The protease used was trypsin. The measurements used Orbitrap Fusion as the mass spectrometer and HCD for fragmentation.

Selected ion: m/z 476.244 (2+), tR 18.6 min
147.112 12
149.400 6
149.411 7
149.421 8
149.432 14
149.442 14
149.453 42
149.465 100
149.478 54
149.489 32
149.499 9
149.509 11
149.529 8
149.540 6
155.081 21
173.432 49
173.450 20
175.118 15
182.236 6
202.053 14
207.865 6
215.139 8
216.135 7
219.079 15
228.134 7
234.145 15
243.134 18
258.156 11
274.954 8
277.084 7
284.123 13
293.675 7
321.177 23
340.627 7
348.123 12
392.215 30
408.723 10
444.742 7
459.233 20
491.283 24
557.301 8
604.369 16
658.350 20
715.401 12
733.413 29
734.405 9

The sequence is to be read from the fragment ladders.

The precursor has m/z 476.244 and charge 2+, which gives a neutral mass of 950.473 Da.

y ladder as read from the C-terminus, with water plus a proton (19.018) as the base:
y1 147.112: +128.094 = K
y2 234.145: +87.033 = S
y3 321.177: +87.032 = S
y4 392.215: +71.038 = A
y5 491.283: +99.068 = V
y6 604.369: +113.086 = L/I
y7 733.413: +129.044 = E
Whole peptide (MH+) minus the last y ion: 218.07 = a gap (could be A + M(+15.99), or M + S, in either order)

b ions: N-terminus first, starting mass one proton (1.007):
b2 219.079: +218.072 = a gap (could be A + M(+15.99), or M + S, in either order)
b3 348.123: +129.044 = E

Partial sequence: [218.072]ELVASSK. Mass does not tell L from I, so L stands for either.

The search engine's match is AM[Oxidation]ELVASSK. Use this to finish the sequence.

218.072: AM[Oxidation], 218.073 by calculation
The whole peptide comes to 950.474 Da, against 950.473 measured.

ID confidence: very high
Ion assignments:
mz,ion
147.112,y1 +K
234.145,y2 +S
321.177,y3 +S
392.215,y4 +A
491.283,y5 +V
604.369,y6 +L
733.413,y7 +E
219.079,b2 +AM[Oxidation]
348.123,b3 +E
216.135,y2-H2O
715.401,y7-H2O
155.081,b2-CH4SO
284.123,b3-CH4SO